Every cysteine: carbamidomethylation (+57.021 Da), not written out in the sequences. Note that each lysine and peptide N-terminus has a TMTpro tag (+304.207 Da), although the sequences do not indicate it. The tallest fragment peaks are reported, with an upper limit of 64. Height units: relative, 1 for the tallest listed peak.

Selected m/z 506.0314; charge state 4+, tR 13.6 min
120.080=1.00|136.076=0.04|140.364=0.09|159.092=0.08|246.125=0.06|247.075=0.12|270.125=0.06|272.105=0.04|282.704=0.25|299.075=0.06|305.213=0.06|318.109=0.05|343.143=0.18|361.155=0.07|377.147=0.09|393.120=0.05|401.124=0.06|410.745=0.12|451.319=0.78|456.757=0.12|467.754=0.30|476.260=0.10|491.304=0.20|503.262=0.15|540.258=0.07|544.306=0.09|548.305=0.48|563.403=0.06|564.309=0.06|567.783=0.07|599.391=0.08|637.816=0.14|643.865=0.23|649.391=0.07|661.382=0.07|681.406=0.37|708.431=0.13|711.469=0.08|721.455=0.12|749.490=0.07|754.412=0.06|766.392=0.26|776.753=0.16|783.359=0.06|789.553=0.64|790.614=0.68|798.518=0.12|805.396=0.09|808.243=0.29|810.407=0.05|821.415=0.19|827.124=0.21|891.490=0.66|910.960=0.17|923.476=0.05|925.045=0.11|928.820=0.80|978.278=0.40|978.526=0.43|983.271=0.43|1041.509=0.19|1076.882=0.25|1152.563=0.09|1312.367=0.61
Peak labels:
ion	m/z
y1 +K	451.319
y2++ +L	282.704
y3 +F	711.469
y4 +S	798.518
y7++ +SMA	544.306
b3 +GGE	548.305
b4 +L	661.382
b5 +C	821.415
b8 +LSM	1152.563
int. CLS-H2O	343.143
int. CLS	361.155
int. SMAS	377.147
F immonium	120.080
whole tag	305.213
Candidates, best first:
* GGELCLSMASFLK (99%)
PTMs: only the fixed ones; Share of listed intensity explained: 27%; Order not fixed by the main ion series: G1-E3, S7-M8

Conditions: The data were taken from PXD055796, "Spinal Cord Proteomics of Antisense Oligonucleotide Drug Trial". Species: Homo sapiens. The sample: run type: fraction series; material: spinal cord tissue; extract: high-pH reversed-phase peptide fraction; fraction: 23. Enzyme used for proteolysis: trypsin. Run on Orbitrap Astral, fragmented with HCD.